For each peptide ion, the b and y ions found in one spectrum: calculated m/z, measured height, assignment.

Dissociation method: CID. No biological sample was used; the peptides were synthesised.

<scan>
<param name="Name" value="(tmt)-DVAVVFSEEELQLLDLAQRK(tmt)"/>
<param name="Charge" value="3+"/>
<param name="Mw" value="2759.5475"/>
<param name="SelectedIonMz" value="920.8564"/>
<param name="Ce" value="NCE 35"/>
<moz>345.1971 366.2399 376.2757 422.7820 444.2656 480.2954 515.3027 532.3768 536.8375 593.3795 614.3711 657.4088 660.4354 713.4395 731.4725 778.4721 842.9934 844.5566 860.5079 907.5147 947.5400 951.0307 959.5836 1024.5649 1072.6676 1074.0991 1076.5825 1123.6333 1159.1519 1185.7517 1193.1469 1205.6251 1208.6860 1313.8103 1334.6677 1426.8943 1447.7518 1555.9369 1575.8104 1684.9795 1688.8944 1801.9785 1901.0541 1917.0055</moz>
<intensity>28 3 24 100 18 4 49 4 7 6 57 4 15 68 12 16 19 49 46 4 13 25 25 68 19 41 13 16 46 15 15 15 31 10 18 6 12 3 7 12 4 1 3 24</intensity>
<assignment>"b1" "y4++" "y1" "y5++" "b2" "y6++" "b3" "y2" "y7++" "y8++" "b4" "y9++" "y3" "b5" "y4" "y11++" "y12++" "y5" "b6" "y13++" "b7" "y14++" "y6" "y15++" "y7" "y16++" "b8" "y17++" "y18++" "y8" "b19++" "b9" "y19++" "y9" "b10" "y10" "b11" "y11" "b12" "y12" "b13" "b14" "y14" "b15"</assignment>
</scan>

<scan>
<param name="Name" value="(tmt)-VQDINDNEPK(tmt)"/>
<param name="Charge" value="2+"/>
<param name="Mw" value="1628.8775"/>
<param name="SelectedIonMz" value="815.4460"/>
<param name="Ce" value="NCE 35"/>
<moz>329.2386 376.2757 457.2972 473.3285 572.3242 602.3711 685.4082 716.4140 799.4511 831.4410 914.4781 945.4839 1028.5210 1058.5680 1157.5636 1173.5948 1254.6163 1301.6534</moz>
<intensity>13 9 11 100 81 5 15 68 9 6 91 19 13 44 63 10 2 9</intensity>
<assignment>"b1" "y1" "b2" "y2" "b3" "y3" "b4" "y4" "b5" "y5" "b6" "y6" "b7" "y7" "b8" "y8" "b9" "y9"</assignment>
</scan>

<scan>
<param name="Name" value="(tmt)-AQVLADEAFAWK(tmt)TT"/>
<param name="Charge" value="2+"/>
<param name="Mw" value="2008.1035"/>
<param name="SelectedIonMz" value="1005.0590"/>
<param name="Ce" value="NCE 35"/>
<moz>301.2073 429.2659 527.3002 528.3343 578.3711 591.8215 641.4184 684.8535 712.4555 741.3955 764.4504 790.9297 827.4824 835.4875 854.9590 895.0061 945.5299 956.5250 982.5559 1027.5621 1053.5930 1174.6306 1182.6356 1245.6677 1297.6626 1368.6997 1431.7469 1481.7838 1580.8522 1708.9108 1789.0049</moz>
<intensity>5 28 2 32 30 1 29 7 28 5 26 10 79 28 10 100 57 40 53 27 25 17 49 31 26 33 8 20 9 4 2</intensity>
<assignment>"b1" "b2" "y7++" "b3" "y3" "y8++" "b4" "y10++" "b5" "y11++" "y4" "y12++" "b6" "y5" "y13++" "b12++" "b13++" "b7" "y6" "b8" "y7" "b9" "y8" "b10" "y9" "y10" "b11" "y11" "y12" "y13" "b12"</assignment>
</scan>

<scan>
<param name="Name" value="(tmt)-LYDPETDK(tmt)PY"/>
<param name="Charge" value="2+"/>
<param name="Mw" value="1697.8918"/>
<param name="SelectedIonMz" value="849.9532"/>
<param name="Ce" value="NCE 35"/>
<moz>343.2543 506.3176 621.3445 636.3918 678.8297 710.8898 751.4188 759.4162 1063.5145 1078.5618 1193.5887 1356.6521</moz>
<intensity>6 7 100 29 1 34 3 16 37 78 4 5</intensity>
<assignment>"b1" "b2" "b3" "y3" "y9++" "b8++" "y4" "b9++" "b7" "y7" "y8" "y9"</assignment>
</scan>

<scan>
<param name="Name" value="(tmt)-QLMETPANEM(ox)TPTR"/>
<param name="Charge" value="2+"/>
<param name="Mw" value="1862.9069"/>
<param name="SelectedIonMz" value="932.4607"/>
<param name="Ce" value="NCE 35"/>
<moz>358.2288 471.3128 602.3533 621.3025 731.3959 832.4436 1032.4779 1133.5255 1243.6190 1262.5681 1393.6086 1491.7020 1506.6927</moz>
<intensity>43 43 43 14 100 100 86 57 43 43 29 14 29</intensity>
<assignment>"b1" "b2" "b3" "y5" "b4" "b5" "y9" "y10" "b9" "y11" "y12" "b11" "y13"</assignment>
</scan>

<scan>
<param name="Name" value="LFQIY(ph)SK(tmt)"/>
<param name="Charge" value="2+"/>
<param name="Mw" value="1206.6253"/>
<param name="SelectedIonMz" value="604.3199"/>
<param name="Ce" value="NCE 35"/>
<moz>261.1598 376.2757 389.2183 410.2144 463.3078 474.2437 502.3024 547.7779 706.3374 745.3320 819.4215 832.3641</moz>
<intensity>8 21 42 3 36 100 18 14 76 18 67 7</intensity>
<assignment>"b2" "y1" "b3" "y4++" "y2" "y5++" "b4" "y6++" "y3" "b5" "y4" "b6"</assignment>
</scan>

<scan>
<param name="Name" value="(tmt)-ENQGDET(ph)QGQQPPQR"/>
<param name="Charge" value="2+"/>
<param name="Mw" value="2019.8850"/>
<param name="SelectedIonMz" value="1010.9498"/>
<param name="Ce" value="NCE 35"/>
<moz>359.2128 400.2303 473.2557 497.2831 601.3143 625.3416 658.3358 753.4002 773.3627 774.8256 810.4217 902.4053 938.4802 1119.4943 1211.4779 1248.5369 1268.4994 1396.5580 1420.5852 1524.6165 1662.6868 1846.7806</moz>
<intensity>3 3 9 90 11 22 3 7 100 23 33 18 54 8 3 11 8 16 7 63 3 2</intensity>
<assignment>"b1" "y3" "b2" "y4" "b3" "y5" "b4" "y6" "b5" "y13++" "y7" "b6" "y8" "y9" "b8" "y10" "b9" "b10" "y12" "b11" "y14" "b14"</assignment>
</scan>

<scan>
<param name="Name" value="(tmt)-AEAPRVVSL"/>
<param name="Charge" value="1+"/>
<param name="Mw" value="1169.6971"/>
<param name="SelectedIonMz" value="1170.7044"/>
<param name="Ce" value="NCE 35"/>
<moz>430.2499 501.2870 573.3719 598.3398 670.4246 741.4617 754.4409 853.5093 870.5043 952.5778 1039.6097</moz>
<intensity>16 21 4 1 21 100 16 6 4 8 16</intensity>
<assignment>"b2" "b3" "y5" "b4" "y6" "y7" "b5" "b6" "y8" "b7" "b8"</assignment>
</scan>

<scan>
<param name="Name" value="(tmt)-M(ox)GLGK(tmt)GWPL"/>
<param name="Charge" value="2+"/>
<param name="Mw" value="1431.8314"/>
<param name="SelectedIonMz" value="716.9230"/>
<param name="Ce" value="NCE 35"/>
<moz>229.1547 377.2056 481.2989 509.8096 547.3112 602.8493 604.3326 651.3757 829.5134 886.5348 999.6189 1056.6404 1204.6913</moz>
<intensity>3 3 4 4 3 100 4 10 2 6 2 8 5</intensity>
<assignment>"y2" "b1" "b5++" "b6++" "b3" "b7++" "b4" "b8++" "y5" "y6" "y7" "y8" "b7"</assignment>
</scan>